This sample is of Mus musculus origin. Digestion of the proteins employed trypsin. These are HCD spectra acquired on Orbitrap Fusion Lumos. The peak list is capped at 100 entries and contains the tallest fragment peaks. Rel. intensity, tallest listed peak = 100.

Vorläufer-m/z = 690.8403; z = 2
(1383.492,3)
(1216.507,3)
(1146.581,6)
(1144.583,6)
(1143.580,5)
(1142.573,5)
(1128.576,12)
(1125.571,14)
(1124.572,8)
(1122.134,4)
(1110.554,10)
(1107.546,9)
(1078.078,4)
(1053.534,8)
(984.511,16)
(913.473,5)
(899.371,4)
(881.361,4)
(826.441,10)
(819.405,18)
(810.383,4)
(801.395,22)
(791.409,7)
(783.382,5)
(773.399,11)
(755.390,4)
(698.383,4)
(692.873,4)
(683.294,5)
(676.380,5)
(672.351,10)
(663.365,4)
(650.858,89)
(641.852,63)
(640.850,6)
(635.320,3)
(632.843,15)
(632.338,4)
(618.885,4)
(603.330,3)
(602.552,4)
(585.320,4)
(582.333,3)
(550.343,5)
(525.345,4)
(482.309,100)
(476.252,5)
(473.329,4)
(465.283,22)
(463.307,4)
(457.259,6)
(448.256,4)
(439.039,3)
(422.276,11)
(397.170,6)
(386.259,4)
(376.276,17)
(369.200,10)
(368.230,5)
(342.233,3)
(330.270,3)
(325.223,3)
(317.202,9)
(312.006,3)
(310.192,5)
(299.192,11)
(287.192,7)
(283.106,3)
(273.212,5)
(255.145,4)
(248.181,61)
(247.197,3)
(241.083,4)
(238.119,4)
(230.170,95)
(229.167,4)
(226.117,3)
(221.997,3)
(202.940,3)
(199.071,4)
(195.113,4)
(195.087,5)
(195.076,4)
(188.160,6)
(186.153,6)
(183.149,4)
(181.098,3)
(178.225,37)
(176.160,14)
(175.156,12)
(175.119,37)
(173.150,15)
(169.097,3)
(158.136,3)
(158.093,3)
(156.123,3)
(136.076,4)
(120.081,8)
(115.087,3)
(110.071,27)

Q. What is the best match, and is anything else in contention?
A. (+229.16)-S(+79.97)ASGASEPPLR
Probability correct: 99%

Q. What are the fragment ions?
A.
  158.093 y1-NH3+
  175.119 y1+
  230.170 cleaved tag
  368.230 y3-NH3+
  397.170 b1+
  457.259 b3-H3PO4+
  465.283 y4-NH3+
  482.309 y4+
  585.320 b5-H3PO4+
  641.852 prec-H3PO4++
  672.351 b6-H3PO4+
  683.294 b5+
  698.383 y6+
  801.395 b7-H3PO4+
  826.441 y8+
  881.361 b7-H2O+
  899.371 b7+
  913.473 y9+
  984.511 y10+

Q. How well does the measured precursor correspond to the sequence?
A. +0.8 ppm, based on a calculated m/z of 690.8397.

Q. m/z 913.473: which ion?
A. The signal at m/z 913.473 is annotated y9+: the last 9 residues (SGASEPPLR), charge 1+.